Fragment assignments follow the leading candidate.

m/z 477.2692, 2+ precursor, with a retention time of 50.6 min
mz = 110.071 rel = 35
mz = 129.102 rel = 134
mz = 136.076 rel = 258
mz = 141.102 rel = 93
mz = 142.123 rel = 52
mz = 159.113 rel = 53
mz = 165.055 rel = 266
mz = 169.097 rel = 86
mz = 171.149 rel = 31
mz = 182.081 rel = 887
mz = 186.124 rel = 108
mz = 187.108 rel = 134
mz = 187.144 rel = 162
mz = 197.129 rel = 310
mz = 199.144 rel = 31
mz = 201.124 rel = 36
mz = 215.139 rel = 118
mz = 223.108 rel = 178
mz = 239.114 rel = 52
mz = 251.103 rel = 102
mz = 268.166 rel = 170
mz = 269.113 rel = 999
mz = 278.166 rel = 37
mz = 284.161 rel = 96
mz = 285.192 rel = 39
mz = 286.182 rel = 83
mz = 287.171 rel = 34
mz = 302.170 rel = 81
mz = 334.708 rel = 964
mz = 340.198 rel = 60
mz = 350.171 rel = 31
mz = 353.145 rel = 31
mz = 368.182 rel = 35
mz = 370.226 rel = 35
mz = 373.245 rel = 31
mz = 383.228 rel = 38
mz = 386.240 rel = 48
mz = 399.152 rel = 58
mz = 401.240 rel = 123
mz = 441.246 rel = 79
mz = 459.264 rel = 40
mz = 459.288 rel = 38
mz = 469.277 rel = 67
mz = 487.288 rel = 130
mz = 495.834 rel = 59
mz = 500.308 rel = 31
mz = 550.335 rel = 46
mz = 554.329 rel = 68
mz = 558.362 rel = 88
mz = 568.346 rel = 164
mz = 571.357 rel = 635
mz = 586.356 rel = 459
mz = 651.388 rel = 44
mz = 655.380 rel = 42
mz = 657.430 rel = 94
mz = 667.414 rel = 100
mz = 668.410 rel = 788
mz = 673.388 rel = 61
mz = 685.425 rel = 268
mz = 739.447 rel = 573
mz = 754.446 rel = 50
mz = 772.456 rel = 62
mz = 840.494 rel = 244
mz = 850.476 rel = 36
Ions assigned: y1 +Y (182.081) | y2 +S (269.113) | y3 +V (368.182) | b2 +GK (186.124) | b3 +T (287.171) | b5 +SL (487.288) | b6 +V (586.356) | b7 +V (685.425) | b8 +S (772.456) | y2-H2O (251.103) | y3-H2O (350.171) | b2-NH3 (169.097) | b5-H2O (469.277) | b6-H2O (568.346) | b7-H2O (667.414) | b8-H2O (754.446) | a6 (558.362) | a7 (657.430) | int. VS-CO (159.113) | int. VV-CO (171.149) | int. VS (187.108) | int. VV (199.144) | int. SL (201.124) | int. TSL-H2O (284.161) | int. TSL (302.170) | int. TSLV (401.240) | immonium Y (136.076)
Peptide call: GKTSLVVSY
ID confidence: near certain, 99%
Mods: none
Formula: C43H72N10O14
Calculated mass: 952.5229 Da
Precursor error: +0.9 ppm
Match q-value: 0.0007
Neutral mass: 952.524 Da
Order taken from the database: G1-K2, S4-L5

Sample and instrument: Sampled organism(s): Homo sapiens. Sample details: extract: HLA-I bound peptides (immunoprecipitation). Prep note: protease digestion skipped. Acquisition: HCD on Orbitrap Fusion Lumos.